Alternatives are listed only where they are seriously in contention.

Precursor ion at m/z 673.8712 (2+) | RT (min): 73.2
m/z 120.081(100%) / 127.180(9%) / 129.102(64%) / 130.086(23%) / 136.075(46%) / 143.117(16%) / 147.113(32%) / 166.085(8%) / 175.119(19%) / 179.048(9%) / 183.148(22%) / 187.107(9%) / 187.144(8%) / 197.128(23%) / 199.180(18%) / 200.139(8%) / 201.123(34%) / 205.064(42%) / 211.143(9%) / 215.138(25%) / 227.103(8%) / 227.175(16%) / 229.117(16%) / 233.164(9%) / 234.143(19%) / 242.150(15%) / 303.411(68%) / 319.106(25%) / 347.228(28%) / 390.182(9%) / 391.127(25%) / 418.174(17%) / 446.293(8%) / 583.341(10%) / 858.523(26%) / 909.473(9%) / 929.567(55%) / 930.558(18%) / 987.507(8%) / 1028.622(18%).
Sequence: M[+15.9949]GNVADLLAVLSK 99%
Neutral mass: 1345.728 Da; Stretches of unproven order: M1-G2, D6-A9
Identified fragments: y1-H2O at 129.10, y1-NH3 at 130.09, y1 at 147.11, b2 at 205.06, y2 at 234.14, b3 at 319.11, y3 at 347.23, a4 at 390.18, b4 at 418.17, y4 at 446.29, y8 at 858.52, y9 at 929.57, y10 at 1028.62

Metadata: Digestion: trypsin. These are HCD spectra.